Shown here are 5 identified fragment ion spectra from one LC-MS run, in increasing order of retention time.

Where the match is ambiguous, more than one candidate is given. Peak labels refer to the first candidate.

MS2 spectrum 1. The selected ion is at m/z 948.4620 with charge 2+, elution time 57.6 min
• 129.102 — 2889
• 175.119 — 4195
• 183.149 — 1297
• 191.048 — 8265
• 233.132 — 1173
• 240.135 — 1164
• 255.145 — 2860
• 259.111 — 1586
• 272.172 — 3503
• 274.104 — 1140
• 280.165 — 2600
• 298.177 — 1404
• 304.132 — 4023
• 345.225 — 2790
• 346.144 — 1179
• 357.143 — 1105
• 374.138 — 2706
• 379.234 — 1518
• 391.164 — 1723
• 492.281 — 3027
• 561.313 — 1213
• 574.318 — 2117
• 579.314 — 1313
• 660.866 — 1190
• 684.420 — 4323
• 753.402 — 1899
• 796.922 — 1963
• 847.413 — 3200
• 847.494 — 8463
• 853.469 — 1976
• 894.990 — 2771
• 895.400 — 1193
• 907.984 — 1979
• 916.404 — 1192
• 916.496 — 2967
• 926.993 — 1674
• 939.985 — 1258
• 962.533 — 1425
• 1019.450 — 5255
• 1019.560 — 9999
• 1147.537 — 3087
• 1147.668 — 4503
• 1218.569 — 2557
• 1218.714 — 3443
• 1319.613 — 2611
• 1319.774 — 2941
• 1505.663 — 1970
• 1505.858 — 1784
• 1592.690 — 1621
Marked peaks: 175.119 is y1 +R, 345.225 is y3 +AV, 191.048 is b1 +[Carbamyl]-M[Oxidation], 304.132 is b2 +L, 391.164 is b3 +S, 240.135 is b2-CH4SO
Suggested sequence: [Carbamyl]-M[Oxidation]LSGETAKGDYPLEAVR (confidence 0.90)
Mods: carbamylation on the N-terminus and oxidation on M1 | Monoisotopic mass: 1894.9095 Da | Measured neutral mass: 1894.909 Da

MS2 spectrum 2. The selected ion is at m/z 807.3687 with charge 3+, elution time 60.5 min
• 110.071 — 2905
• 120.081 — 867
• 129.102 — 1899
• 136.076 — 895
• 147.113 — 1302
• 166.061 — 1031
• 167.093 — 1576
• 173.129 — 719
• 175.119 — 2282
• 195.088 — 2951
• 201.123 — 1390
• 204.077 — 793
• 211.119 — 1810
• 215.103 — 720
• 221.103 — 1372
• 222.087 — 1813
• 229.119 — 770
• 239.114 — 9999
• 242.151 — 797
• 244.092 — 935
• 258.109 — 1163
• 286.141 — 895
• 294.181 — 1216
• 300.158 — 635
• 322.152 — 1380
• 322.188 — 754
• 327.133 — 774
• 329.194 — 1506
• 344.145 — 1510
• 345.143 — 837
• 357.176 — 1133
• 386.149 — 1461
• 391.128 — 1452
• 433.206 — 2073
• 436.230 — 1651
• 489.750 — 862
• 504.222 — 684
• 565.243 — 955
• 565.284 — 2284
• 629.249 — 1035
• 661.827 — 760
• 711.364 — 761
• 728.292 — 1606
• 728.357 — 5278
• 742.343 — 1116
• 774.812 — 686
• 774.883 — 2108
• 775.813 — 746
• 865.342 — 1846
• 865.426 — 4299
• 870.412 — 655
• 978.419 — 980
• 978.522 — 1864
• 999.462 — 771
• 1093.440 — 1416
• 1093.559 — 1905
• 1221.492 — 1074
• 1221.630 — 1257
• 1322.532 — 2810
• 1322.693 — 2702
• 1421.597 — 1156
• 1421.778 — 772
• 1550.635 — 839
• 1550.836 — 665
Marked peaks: 175.119 is y1 +R, 322.188 is y2 +F, 436.230 is y3 +N, 565.284 is y4 +E, 433.206 is y6 2+ +HY, 489.750 is y7 2+ +L, 239.114 is b2 +TH, 386.149 is b3 +M[Oxidation], 221.103 is b2-H2O, 322.152 is b3-CH4SO, 211.119 is a2, 327.133 is int(TQD-H2O), 345.143 is int(TQD), 357.176 is int(QDL), 391.128 is int(M[Oxidation]QD), 110.071 is Imm-H, 120.081 is Imm-F, 136.076 is Imm-Y
Suggested sequence: THM[Oxidation]QDLQEVTQDLHYENFR (confidence 0.90)
Mods: oxidation on M3 | Monoisotopic mass: 2419.0863 Da | Measured neutral mass: 2419.084 Da

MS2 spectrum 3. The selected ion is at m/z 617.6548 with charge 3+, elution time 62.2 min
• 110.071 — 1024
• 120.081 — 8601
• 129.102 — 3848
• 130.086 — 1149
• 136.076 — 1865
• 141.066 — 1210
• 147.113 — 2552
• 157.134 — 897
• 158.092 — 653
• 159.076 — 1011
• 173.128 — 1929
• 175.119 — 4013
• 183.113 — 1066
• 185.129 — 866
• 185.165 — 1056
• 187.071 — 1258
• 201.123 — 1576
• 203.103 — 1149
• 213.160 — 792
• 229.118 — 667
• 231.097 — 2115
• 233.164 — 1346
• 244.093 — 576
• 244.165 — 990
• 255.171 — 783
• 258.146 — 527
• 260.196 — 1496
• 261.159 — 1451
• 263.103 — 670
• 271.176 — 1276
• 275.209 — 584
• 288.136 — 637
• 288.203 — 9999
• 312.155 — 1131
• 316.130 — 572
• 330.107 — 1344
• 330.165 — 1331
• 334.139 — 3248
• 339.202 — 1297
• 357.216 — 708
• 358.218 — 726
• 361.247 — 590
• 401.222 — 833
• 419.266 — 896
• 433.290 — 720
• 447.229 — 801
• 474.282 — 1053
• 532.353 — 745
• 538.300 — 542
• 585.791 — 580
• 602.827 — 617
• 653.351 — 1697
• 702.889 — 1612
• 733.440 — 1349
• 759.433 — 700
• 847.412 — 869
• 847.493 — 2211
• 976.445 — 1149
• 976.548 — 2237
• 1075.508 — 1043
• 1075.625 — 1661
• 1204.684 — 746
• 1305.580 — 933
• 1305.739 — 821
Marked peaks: 147.113 is y1 +K, 275.209 is y2 +K, 419.266 is y4 +GS, 532.353 is y5 +L, 733.440 is y8 +GGS, 538.300 is y11 2+ +VEN, 602.827 is y12 2+ +E, 653.351 is y13 2+ +T, 702.889 is y14 2+ +V, 759.433 is y15 2+ +L, 187.071 is b2 +AD, 334.139 is b3 +F, 447.229 is b4 +L, 129.102 is y1-H2O, 130.086 is y1-NH3, 358.218 is y8-H2O 2+, 316.130 is b3-H2O, 159.076 is a2, 258.146 is int(GSL), 120.081 is Imm-F
Suggested sequence: ADFLVTEVENGGSLGSKK (confidence 0.90)
Mods: none | Monoisotopic mass: 1849.9422 Da | Measured neutral mass: 1849.943 Da

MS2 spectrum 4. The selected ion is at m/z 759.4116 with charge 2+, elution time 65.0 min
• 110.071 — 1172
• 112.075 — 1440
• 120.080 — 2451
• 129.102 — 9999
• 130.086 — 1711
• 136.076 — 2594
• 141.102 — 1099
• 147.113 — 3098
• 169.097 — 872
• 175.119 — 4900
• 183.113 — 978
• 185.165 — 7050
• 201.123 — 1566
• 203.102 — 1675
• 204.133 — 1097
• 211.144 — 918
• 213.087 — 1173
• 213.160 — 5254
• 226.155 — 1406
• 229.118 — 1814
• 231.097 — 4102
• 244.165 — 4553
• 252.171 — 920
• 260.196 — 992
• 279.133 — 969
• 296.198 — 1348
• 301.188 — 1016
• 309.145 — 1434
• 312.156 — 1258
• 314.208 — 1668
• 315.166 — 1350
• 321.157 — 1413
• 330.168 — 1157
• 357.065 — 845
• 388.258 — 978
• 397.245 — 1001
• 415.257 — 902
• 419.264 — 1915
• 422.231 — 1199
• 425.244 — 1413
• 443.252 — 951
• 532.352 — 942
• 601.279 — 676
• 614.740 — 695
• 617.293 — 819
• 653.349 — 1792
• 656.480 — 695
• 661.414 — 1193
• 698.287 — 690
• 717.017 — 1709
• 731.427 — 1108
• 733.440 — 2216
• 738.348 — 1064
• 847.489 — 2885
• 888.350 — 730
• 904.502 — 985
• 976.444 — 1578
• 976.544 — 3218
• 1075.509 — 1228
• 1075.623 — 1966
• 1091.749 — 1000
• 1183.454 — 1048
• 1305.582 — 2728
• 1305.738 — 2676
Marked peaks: 147.113 is y1 +K, 419.264 is y4 +GSK, 532.352 is y5 +L, 213.160 is b2 +LV, 314.208 is b3 +T, 443.252 is b4 +E, 129.102 is y1-H2O, 130.086 is y1-NH3, 296.198 is b3-H2O, 425.244 is b4-H2O, 653.349 is b6-H2O, 185.165 is a2, 415.257 is a4, 312.156 is int(VTE-H2O), 315.166 is int(GGSL), 330.168 is int(VTE)
Suggested sequence: LVTEVENGGSLGSKK (confidence 0.90)
Mods: none | Monoisotopic mass: 1516.8097 Da | Measured neutral mass: 1516.809 Da

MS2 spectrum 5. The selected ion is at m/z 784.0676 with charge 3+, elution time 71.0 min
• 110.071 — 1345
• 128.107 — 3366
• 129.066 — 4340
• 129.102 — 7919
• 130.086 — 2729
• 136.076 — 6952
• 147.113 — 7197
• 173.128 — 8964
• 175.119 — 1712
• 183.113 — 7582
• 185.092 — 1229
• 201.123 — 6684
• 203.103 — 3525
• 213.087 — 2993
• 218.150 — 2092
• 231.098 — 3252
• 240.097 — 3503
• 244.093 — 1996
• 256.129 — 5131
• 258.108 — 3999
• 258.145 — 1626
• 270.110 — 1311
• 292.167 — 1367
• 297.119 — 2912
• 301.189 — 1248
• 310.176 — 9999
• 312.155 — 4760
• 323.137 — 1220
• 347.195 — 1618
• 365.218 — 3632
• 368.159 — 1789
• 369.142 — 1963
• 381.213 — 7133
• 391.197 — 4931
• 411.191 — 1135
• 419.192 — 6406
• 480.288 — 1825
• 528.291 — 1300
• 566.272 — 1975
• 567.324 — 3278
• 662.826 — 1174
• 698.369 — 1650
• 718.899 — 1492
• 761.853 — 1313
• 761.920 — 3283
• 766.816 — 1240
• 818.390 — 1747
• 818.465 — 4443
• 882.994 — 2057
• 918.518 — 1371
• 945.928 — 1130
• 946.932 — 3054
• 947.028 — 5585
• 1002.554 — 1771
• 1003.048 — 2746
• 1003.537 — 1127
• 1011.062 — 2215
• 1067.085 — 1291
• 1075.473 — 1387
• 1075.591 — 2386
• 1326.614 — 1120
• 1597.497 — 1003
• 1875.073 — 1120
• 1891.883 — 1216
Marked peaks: 147.113 is y1 +K, 310.176 is y2 +Y, 381.213 is y3 +A, 480.288 is y4 +V, 201.123 is b2 +VT, 129.102 is y1-H2O, 130.086 is y1-NH3, 292.167 is y2-H2O, 183.113 is b2-H2O, 312.155 is b3-H2O, 173.128 is a2, 240.097 is int(GAE-H2O), 258.108 is int(GAE), 258.145 is int(SVA), 136.076 is Imm-Y
Suggested sequence: VTEQGAELSNEERNLLSVAYK (confidence 0.90)
Mods: none | Monoisotopic mass: 2349.1812 Da | Measured neutral mass: 2349.181 Da

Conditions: The material is from Homo sapiens. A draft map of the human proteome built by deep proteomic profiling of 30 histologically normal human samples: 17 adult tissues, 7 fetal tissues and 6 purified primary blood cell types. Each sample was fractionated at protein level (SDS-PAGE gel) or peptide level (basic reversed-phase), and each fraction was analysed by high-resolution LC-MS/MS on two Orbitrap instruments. Sample details: clinical group: histologically normal; time: adult; material: frontal cortex; extract: basic reversed-phase peptide fractionation; method: basic reversed-phase fractionation, LTQ Orbitrap Elite; fraction: 20. The fragmentation method was HCD.